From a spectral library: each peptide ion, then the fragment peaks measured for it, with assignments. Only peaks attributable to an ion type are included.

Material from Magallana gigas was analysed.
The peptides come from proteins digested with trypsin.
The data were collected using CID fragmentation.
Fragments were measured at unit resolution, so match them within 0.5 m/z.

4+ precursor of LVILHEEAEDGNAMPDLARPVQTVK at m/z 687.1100
517.99 8 b(9)++
575.44 16 b(10)++
603.87 10 b(11)++
612.51 79 y(11)++
661.03 24 b(12)++
677.92 100 y(12)++
696.45 8 b(13)++
713.65 60 y(13)++
770.76 32 y(14)++
799.19 29 y(15)++
845.45 51 y(23)+++
856.68 19 y(16)++
905.46 9 b(8)+
906.61 4 b(8)+ 13C
1034.53 8 b(9)+
Confidence: 0.99

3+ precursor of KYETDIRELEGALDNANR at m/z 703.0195
474.41 19 y(4)+
475.45 3 y(4)+ 13C
589.43 6 y(5)+
619.42 4 b(5)-H2O+
620.41 4 b(5)-NH3+
637.34 24 b(5)+
638.38 7 b(5)+ 13C
639.63 12 b(10)++
668.22 3 b(11)++
679.54 3 y(12)++
736.04 83 y(13)++
760.25 7 b(13)++
773.53 3 y(7)+
793.54 2 y(14)++
817.50 7 b(14)++
830.48 10 y(8)+
831.52 3 y(8)+ 13C
844.27 13 y(15)++
908.79 30 y(16)++
959.57 3 y(9)+
967.20 2 b(17)++
990.32 100 y(17)++
Confidence: 0.99

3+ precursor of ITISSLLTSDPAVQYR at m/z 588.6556
338.30 16 y(2)+
367.29 96 y(6)++
466.37 44 y(3)+
468.18 15 y(8)++
516.29 16 b(10)++
518.73 44 y(9)++
564.76 12 b(11)++
565.50 21 y(4)+
575.47 31 y(10)++
597.36 13 b(6)-H2O+
615.42 23 b(6)+
636.49 15 y(5)+
649.97 20 b(13)++
728.40 30 b(7)+
733.51 100 y(6)+
775.51 18 y(14)++
848.58 19 y(7)+
1031.57 30 b(10)+
Confidence: 0.99

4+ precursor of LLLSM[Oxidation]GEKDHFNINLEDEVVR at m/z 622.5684
274.18 19 y(2)+
373.30 30 y(3)+
487.48 13 y(8)++
502.37 44 y(4)+
581.65 53 b(15)+++
617.35 22 y(5)+
701.74 23 b(12)++
728.43 12 y(6)-H2O+
739.07 57 b(19)+++
746.39 41 y(6)+
758.00 50 b(13)++
771.93 36 b(20)+++
814.82 100 b(14)++
871.84 82 b(15)++
936.20 44 b(16)++
Confidence: 0.99